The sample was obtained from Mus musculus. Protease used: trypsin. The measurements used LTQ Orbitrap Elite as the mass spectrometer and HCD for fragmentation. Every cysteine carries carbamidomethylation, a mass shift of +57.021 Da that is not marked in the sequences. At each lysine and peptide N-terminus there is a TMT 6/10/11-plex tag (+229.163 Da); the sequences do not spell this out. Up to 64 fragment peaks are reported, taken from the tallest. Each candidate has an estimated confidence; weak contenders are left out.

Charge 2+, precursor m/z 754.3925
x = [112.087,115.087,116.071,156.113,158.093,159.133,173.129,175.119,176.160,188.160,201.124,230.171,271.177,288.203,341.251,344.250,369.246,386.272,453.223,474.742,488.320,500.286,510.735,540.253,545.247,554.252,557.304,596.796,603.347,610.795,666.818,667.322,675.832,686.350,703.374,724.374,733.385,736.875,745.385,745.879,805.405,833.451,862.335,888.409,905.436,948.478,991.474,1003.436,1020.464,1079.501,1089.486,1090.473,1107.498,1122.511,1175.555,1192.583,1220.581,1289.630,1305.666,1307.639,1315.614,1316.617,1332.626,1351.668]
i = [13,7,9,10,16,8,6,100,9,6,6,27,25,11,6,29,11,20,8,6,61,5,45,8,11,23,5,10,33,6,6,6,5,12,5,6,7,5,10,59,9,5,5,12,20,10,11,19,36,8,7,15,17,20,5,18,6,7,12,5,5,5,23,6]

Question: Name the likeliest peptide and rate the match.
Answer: RMGESDDSILR, probability 99%

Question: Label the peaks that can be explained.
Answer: 112.087: immonium R-NH3, 158.093: y1-NH3+, 173.129: int SI-CO, 175.119: y1+, 201.124: int SI, 230.171: cleaved tag, 271.177: y2-NH3+, 288.203: y2+, 386.272: b1+, 453.223: b6++, 488.320: y4+, 500.286: b2-NH3+, 510.735: b7++, 545.247: b8-H2O++, 554.252: b8++, 557.304: b3-NH3+, 603.347: y5+, 610.795: b9++, 686.350: b4-NH3+, 703.374: b4+, 745.385: p-H2O++, 745.879: p-NH3++, 805.405: y7+, 888.409: b6-NH3+, 905.436: b6+, 991.474: y9+, 1003.436: b7-NH3+, 1020.464: b7+, 1079.501: a8+, 1089.486: b8-H2O+, 1090.473: b8-NH3+, 1107.498: b8+, 1122.511: y10+, 1192.583: a9+, 1220.581: b9+

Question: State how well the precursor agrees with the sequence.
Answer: The calculated value is m/z 754.3904, and the resulting error is +2.7 ppm.

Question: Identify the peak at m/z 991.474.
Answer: The ion y9+ accounts for m/z 991.474: the last 9 residues (GESDDSILR), charge 1+.

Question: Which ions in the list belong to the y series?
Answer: y1, y2, y4, y5, y7, y9 and y10.

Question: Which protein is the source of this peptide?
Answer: Small ribosomal subunit protein eS21 (Rps21, Q9CQR2), residues 61 to 71; the same sequence is also encoded elsewhere (other genes: 1).